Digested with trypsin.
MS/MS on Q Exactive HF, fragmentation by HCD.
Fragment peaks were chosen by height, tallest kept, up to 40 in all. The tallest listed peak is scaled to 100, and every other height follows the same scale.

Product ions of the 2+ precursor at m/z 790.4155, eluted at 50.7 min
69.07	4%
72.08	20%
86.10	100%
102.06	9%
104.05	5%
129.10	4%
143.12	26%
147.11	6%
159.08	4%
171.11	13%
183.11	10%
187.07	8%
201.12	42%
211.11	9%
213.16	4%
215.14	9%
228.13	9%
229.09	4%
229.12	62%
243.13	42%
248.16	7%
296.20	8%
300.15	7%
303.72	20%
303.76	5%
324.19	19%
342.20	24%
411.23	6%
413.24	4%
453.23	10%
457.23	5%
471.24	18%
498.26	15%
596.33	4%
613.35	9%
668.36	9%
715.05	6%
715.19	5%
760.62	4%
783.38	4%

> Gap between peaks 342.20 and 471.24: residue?
Observed 129.04, residue mass 129.04, matched to glutamate (E).

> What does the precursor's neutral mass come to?
Evaluating 2 × (m/z − 1.00728) gives 1578.816 Da.

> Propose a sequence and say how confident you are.
EVIEVAGVDGISYTK (prob. 0.99)

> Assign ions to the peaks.
72.08 immonium V
86.10 immonium L/I
102.06 a1
129.10 y1-H2O
143.12 internal VA-CO
147.11 y1
171.11 internal VA
201.12 a2
211.11 b2-H2O
213.16 internal VI
215.14 internal IE-CO
228.13 internal VAG
229.12 b2
243.13 internal IE
248.16 y2
300.15 internal EVA
324.19 b3-H2O
342.20 b3
411.23 y3
413.24 internal IEVA
453.23 b4-H2O
471.24 b4
498.26 y4
668.36 y6
783.38 y7

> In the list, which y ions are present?
y1, y2, y3, y4, y6 and y7.

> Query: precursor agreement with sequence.
From the calculated m/z, 790.4143, an error of +1.5 ppm follows.

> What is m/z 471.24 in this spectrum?
m/z 471.24 represents b4, namely the first 4 residues (EVIE), charge 1+.